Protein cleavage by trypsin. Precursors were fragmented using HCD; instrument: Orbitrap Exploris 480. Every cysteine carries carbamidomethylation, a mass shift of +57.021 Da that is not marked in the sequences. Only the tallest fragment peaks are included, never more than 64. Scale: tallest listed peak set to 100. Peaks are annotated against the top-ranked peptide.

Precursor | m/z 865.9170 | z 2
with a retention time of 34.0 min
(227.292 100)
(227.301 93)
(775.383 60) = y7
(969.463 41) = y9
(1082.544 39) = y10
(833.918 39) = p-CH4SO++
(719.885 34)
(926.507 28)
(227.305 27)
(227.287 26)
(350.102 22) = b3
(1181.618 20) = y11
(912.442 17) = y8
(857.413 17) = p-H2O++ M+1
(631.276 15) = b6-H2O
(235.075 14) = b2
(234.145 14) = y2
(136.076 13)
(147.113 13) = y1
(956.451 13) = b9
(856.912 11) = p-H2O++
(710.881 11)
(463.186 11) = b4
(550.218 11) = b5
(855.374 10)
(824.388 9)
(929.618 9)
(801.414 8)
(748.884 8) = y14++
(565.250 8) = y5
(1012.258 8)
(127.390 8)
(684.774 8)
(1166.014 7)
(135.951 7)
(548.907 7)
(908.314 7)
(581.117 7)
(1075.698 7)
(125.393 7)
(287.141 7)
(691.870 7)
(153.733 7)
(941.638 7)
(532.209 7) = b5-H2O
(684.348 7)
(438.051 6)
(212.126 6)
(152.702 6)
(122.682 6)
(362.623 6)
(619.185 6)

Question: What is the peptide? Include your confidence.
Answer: {"M(ox)SDLSVIGHPIDSESK": "very strong, 99%"}

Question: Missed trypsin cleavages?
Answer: None were missed.

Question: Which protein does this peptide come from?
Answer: Versican core protein (VCAN, P13611), residues 1337 to 1352.

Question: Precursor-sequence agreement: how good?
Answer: theoretical_mz=865.9169; error=+0.1 ppm.